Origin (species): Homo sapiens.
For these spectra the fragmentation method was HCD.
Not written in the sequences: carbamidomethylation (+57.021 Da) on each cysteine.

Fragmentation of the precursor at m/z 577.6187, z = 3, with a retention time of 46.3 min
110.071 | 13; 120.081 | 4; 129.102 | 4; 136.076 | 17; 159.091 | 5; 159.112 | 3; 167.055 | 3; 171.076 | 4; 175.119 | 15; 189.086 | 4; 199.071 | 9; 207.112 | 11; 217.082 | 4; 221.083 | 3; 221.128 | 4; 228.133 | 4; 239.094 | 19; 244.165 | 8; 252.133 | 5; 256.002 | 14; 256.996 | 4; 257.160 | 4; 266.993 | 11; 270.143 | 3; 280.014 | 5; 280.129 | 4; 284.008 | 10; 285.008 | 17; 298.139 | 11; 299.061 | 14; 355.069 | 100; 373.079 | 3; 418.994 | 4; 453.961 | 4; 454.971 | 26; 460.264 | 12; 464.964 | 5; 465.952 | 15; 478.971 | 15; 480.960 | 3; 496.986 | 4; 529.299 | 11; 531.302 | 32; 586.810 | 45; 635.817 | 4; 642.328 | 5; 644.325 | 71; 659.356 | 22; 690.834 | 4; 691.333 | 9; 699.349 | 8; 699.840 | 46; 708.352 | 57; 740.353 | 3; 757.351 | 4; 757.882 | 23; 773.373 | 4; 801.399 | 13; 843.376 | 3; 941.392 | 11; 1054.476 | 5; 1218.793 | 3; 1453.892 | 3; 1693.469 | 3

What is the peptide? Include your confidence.
ESVQDDRELQAWVR
Confidence: high, 99%

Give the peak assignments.
Imm-W (159.091), y1 (175.119), a2 (189.086), b2-H2O (199.071), b2 (217.082), VQ internal (228.133), y2-NH3 (257.160), b3-H2O (298.139), y3 (460.264), y8 2+ (529.299), y4 (531.302), y9 2+ (586.810), y10-NH3 2+ (635.817), y5-NH3 (642.328), y10 2+ (644.325), y5 (659.356), y11-H2O 2+ (699.349), y11-NH3 2+ (699.840), y11 2+ (708.352), y12 2+ (757.882), y13 2+ (801.399), b8-H2O (941.392), b9-H2O (1054.476)

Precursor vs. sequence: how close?
The m/z should be 577.6201 in theory, so the error is -2.4 ppm.